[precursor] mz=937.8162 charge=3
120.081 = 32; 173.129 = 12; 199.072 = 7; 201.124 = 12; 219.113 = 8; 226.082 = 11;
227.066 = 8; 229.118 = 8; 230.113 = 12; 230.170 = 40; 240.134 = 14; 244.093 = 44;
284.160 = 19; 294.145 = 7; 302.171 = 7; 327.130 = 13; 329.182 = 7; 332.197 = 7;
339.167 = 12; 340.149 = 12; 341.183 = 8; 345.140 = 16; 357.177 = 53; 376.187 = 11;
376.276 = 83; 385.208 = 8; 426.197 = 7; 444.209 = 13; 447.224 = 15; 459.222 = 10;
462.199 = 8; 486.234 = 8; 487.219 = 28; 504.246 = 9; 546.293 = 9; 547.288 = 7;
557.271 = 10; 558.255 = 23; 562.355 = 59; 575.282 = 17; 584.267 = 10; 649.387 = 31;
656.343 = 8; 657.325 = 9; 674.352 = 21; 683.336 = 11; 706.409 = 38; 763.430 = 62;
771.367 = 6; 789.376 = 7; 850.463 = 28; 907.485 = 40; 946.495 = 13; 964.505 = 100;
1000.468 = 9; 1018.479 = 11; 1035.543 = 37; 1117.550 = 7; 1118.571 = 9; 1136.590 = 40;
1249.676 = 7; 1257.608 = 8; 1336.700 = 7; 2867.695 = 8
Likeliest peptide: QDLFAVDTQVGTVTSLTAGGSGGSWK[TMT6plex]
Est. probability: 99%
Share of listed intensity explained: 91%
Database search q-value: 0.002
From protein: Acylamino-acid-releasing enzyme (APEH, P13798)
Protein positions: 386-411
Species: Homo sapiens
Neutral mass: 2810.427 Da
Peak assignments: {"120.081": "imm. F", "173.129": "TV-CO internal", "201.124": "TV internal", "219.113": "FA internal", "226.082": "b2-H2O", "227.066": "b2-NH3", "229.118": "DL internal", "230.113": "TQ internal", "230.170": "intact tag", "244.093": "b2", "284.160": "TVT-H2O internal", "302.171": "TVT internal", "327.130": "DTQ-H2O internal", "329.182": "a3", "332.197": "LFA internal", "339.167": "b3-H2O", "340.149": "b3-NH3", "345.140": "DTQ internal", "357.177": "b3", "376.187": "DLF internal", "376.276": "y1", "444.209": "VDTQ internal", "447.224": "DLFA internal", "486.234": "b4-H2O", "487.219": "b4-NH3", "504.246": "b4", "547.288": "a5", "557.271": "b5-H2O", "558.255": "b5-NH3", "562.355": "y2", "575.282": "b5", "649.387": "y3", "656.343": "b6-H2O", "657.325": "b6-NH3", "674.352": "b6", "706.409": "y4", "763.430": "y5", "771.367": "b7-H2O", "789.376": "b7", "850.463": "y6", "907.485": "y7", "946.495": "y8-H2O", "964.505": "y8", "1000.468": "b9-H2O", "1018.479": "b9", "1035.543": "y9", "1117.550": "b10", "1118.571": "y10-H2O", "1136.590": "y10", "1249.676": "y11", "1257.608": "b12-H2O", "1336.700": "y12"}

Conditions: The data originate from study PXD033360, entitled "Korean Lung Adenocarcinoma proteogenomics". The biological source of the sample is Homo sapiens. The sample: material: lung tissue; clinical group: never-smoker lung adenocarcinoma without EGFR or ALK alteration; extract: tryptic peptides, high-pH reversed-phase fraction, global proteome; fraction: 15. Enzymatic digestion was performed using trypsin. Which instrument and fragmentation? Q Exactive and HCD.